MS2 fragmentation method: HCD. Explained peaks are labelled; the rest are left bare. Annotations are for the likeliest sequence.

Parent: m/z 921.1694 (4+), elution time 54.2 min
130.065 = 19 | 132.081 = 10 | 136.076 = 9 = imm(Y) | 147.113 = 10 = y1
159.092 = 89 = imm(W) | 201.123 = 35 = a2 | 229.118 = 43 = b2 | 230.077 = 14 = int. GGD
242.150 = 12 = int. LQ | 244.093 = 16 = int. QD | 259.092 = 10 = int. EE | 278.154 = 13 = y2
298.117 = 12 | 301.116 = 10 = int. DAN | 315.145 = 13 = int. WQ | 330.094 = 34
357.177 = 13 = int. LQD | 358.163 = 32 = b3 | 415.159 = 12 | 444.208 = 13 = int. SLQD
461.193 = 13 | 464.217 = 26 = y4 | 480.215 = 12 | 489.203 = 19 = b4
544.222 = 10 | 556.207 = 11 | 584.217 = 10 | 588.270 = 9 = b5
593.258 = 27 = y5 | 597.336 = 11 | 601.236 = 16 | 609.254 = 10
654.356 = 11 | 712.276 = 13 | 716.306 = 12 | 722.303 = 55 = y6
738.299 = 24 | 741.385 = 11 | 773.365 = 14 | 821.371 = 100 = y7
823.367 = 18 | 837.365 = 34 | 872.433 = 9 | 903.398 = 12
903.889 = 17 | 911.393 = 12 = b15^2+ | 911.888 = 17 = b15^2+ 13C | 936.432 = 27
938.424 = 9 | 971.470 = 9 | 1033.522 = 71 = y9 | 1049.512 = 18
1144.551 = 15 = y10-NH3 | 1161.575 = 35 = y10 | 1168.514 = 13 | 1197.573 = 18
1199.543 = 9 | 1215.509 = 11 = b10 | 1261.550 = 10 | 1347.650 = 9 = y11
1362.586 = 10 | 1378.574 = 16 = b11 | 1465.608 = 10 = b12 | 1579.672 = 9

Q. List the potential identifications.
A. VEEMVQNHM(ox)TYSLQDVGGDANWQLVVEEGEMK
Probability correct: 0.99

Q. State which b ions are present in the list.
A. b2, b3, b4, b5, b10, b11, b12 and b15.

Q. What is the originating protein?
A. Ceramide transfer protein (CERT1, Q9Y5P4), residues 397 to 428.